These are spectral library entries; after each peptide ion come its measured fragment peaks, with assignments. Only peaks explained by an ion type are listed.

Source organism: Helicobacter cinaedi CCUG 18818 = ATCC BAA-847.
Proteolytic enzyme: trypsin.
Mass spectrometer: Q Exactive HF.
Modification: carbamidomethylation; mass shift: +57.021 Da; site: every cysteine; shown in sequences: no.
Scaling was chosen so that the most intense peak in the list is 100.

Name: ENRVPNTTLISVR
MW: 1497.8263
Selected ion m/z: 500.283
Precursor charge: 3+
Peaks
mz 158.092 intensity 6 label y_1-NH3; mz 159.113 intensity 6 label internal SV-CO; mz 175.119 intensity 24 label y_1;
mz 187.108 intensity 7 label internal SV; mz 212.103 intensity 15 label internal PN; mz 257.161 intensity 6 label y_2-NH3;
mz 274.187 intensity 7 label y_2; mz 344.193 intensity 11 label y_3-NH3; mz 361.219 intensity 58 label y_3;
mz 382.183 intensity 19 label b_3-H2O; mz 400.194 intensity 21 label b_3; mz 474.304 intensity 100 label y_4;
mz 481.252 intensity 38 label b_4-H2O; mz 587.387 intensity 86 label y_5; mz 688.434 intensity 36 label y_6;
mz 692.348 intensity 11 label b_6-H2O; mz 710.359 intensity 24 label b_6; mz 789.486 intensity 12 label y_7;
mz 793.396 intensity 11 label b_7-H2O; mz 811.403 intensity 7 label b_7; mz 894.445 intensity 10 label b_8-H2O;
mz 895.431 intensity 5 label b_8-NH3; mz 903.524 intensity 5 label y_8
END
Certainty: secure, 99%